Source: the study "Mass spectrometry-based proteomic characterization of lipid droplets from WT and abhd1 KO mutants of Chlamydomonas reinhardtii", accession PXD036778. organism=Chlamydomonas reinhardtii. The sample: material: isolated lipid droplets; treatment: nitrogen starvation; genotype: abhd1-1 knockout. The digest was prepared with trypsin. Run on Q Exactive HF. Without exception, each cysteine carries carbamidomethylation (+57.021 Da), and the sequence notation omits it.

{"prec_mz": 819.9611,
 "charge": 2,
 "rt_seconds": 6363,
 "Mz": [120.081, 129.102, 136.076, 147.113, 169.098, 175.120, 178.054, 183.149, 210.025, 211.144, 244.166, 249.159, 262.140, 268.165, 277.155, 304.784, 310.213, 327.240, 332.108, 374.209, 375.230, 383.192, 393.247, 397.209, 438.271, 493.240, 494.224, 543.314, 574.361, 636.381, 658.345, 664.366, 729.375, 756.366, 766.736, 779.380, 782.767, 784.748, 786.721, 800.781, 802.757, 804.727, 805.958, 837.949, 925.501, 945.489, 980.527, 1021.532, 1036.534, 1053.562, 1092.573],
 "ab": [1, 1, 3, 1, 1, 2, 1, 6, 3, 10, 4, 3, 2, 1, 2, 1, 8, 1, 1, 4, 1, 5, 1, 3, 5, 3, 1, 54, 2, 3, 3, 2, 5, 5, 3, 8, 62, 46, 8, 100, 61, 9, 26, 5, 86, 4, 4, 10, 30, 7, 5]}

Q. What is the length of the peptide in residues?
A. 15 amino acid residues.

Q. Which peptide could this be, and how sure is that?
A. LYPLVQPVADPALDK
Assignment confidence: 0.99

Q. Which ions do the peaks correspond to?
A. 129.102 y1-18, 136.076 immonium Y, 147.113 y1, 249.159 a2, 262.140 y2, 268.165 internal PVA, 277.155 b2, 310.213 internal PLV, 374.209 b3, 375.230 y3, 383.192 internal PVAD, 397.209 internal DPAL, 438.271 internal PLVQ, 543.314 y5, 658.345 y6, 729.375 y7, 925.501 y9, 1036.534 y10-17, 1053.562 y10